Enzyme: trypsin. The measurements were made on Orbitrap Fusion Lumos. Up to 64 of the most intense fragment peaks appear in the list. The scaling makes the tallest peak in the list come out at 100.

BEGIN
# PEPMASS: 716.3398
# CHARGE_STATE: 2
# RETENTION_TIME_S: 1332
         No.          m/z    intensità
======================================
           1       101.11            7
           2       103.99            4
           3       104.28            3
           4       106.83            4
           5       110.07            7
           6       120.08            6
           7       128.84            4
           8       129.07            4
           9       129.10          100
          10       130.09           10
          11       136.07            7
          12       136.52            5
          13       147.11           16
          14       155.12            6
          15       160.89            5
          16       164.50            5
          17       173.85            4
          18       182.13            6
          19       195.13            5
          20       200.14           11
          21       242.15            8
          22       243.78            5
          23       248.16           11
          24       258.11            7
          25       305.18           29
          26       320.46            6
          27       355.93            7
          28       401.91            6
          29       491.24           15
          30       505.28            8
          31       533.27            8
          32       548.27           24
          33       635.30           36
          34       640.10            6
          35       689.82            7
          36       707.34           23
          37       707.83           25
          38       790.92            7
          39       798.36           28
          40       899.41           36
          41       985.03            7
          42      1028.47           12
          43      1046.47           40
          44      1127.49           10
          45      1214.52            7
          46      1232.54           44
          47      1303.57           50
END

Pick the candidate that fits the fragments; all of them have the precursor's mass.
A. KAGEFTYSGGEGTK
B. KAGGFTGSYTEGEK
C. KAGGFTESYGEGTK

Option A: KAGEFTYSGGEGTK. Per candidate, the matched b and y ions number 14 for A, 4 for B and 8 for C.

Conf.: high
Annotation: a1 (101.11); immonium F (120.08); internal AG (129.07); y1-H2O (129.10); y1-NH3 (130.09); immonium Y (136.07); y1 (147.11); b2-H2O (182.13); b2 (200.14); y2 (248.16); internal AGE (258.11); y3 (305.18); y5 (491.24); a5 (505.28); b5 (533.27); y6 (548.27); y7 (635.30); prec-H2O²⁺ (707.34); prec-NH3²⁺ (707.83); y8 (798.36); y9 (899.41); y10-H2O (1028.47); y10 (1046.47); b11 (1127.49); y12-H2O (1214.52); y12 (1232.54); y13 (1303.57)